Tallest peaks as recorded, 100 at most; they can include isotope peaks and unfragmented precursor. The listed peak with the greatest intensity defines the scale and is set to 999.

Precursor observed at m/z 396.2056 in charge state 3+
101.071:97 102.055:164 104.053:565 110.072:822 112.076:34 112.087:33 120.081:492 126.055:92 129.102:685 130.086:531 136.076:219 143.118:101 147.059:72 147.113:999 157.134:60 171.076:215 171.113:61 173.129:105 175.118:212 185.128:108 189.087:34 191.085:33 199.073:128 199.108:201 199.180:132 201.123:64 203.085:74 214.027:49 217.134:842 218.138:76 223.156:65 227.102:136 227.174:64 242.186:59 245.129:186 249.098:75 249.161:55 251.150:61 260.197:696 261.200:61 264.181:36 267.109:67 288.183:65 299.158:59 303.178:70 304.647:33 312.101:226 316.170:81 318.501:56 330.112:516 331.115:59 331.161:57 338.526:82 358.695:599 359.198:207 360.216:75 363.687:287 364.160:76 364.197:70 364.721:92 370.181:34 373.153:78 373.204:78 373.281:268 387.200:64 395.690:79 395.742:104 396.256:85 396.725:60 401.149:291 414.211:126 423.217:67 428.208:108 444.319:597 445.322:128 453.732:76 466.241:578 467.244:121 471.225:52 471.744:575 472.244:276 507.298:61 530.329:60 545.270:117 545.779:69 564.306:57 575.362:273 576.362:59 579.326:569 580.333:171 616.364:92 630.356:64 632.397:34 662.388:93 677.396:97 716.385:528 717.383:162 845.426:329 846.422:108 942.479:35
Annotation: 175.12 [y1 +R]; 303.18 [y2 +Q]; 466.24 [y3 +Y]; 579.33 [y4 +L]; 716.39 [y5 +H]; 358.70 [y5²⁺]; 845.43 [y6 +E]; 423.22 [y6²⁺]; 942.48 [y7 +P]; 471.74 [y7²⁺]; 245.13 [b2 +PF]; 471.23 [b4 +PE]; 304.65 [b5²⁺ +H]; 414.21 [y6-H2O²⁺]; 217.13 [a2]; 364.16 [int PEH]; 101.07 [imm(Q)]; 102.06 [imm(E)]; 110.07 [imm(H)]; 112.09 [imm(R-NH3)]; 120.08 [imm(F)]; 136.08 [imm(Y)]; 218.14 [a2 13C]; 359.20 [y5²⁺ 13C]; 467.24 [y3 13C]; 472.24 [y7²⁺ 13C]; 580.33 [y4 13C]; 717.38 [y5 13C]; 846.42 [y6 13C]
Rank 1: PFPEHLYQR, probability 99%
Formula: C56H79N15O14 | Calculated monoisotopic mass: 1185.5931 Da | Precursor error: +1.6 ppm | Residues whose order the peaks leave open: P1-F2

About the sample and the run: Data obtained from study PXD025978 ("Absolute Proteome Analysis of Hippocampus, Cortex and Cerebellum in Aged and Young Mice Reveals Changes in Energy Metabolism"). This sample is of Mus musculus origin. The protein sample was treated with trypsin for digestion. Note that the data were acquired on Q Exactive HF with HCD fragmentation.